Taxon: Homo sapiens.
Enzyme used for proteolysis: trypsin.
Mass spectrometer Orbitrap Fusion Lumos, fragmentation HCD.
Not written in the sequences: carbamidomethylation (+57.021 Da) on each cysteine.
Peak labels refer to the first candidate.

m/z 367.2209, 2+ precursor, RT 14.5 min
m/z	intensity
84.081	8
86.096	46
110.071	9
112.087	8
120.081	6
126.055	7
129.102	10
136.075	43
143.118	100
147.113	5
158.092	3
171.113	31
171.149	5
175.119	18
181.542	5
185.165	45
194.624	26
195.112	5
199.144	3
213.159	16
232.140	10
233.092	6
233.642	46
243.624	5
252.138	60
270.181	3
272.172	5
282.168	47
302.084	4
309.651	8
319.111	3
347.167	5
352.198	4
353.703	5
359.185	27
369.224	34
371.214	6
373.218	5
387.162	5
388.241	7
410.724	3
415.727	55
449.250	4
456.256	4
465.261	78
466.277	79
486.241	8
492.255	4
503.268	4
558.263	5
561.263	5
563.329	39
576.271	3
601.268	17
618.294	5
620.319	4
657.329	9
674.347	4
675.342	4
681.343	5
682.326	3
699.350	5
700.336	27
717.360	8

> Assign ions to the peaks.
175.119 (y1 +R); 272.172 (y2 +P); 369.224 (y3 +P); 466.277 (y4 +P); 233.642 (y4^2); 563.329 (y5 +P); 282.168 (y5^2); 171.113 (b2 +GL); 158.092 (y1-NH3); 352.198 (y3-NH3); 449.250 (y4-NH3); 143.118 (a2); 195.112 (int. PP); 86.096 (imm. L/I); 112.087 (imm. R-NH3)

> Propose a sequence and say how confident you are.
GLPPPPR (near certain, 99%)
Likely also present: AVVIVDDRGR, charge 3, m/z 367.21; its peaks: 232.140 (y2); 270.181 (b3); 388.241 (y3); 503.268 (y4); 618.294 (y5); 717.360 (y6)